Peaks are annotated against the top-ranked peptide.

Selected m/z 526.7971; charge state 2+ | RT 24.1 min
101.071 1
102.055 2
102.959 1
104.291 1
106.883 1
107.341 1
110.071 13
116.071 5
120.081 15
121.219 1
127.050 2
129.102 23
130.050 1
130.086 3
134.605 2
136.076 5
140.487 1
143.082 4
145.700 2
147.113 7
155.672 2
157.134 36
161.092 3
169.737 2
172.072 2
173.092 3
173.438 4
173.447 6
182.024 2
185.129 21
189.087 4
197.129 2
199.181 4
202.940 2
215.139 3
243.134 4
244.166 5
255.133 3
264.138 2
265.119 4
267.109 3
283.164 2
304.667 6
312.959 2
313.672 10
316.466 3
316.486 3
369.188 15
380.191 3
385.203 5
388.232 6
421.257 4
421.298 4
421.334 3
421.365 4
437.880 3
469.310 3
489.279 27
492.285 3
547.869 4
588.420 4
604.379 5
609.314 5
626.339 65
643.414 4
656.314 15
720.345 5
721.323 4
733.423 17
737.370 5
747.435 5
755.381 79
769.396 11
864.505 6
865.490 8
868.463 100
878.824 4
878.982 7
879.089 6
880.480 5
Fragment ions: 868.463: y(7) | 755.381: y(6) | 626.339: y(5) | 157.134: a(2) | 489.279: y(4) | 185.129: b(2) | 369.188: y(6)-H2O++ | 110.071: imm H | 313.672: y(5)++ | 388.232: y(3) | 304.667: y(5)-H2O++ | 609.314: y(5)-NH3 | 737.370: y(6)-H2O | 243.134: int IE | 215.139: int IE-CO | 267.109: int EH | 380.191: int IEH | 102.055: imm E
What it could be:
1. AIIEHTNRV (99%)
PTMs: none
Chemical formula: C45H77N15O14
Calculated monoisotopic mass: 1051.5774 Da
Matched intensity: 59%
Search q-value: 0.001
Species: Homo sapiens
Stretches of unproven order: A1-I2, N7-V9

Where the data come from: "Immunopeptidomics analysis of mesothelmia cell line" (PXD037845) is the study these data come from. Organism: Homo sapiens. Protease treatment was omitted before the peptides were measured. For these measurements the instrument was Orbitrap Fusion.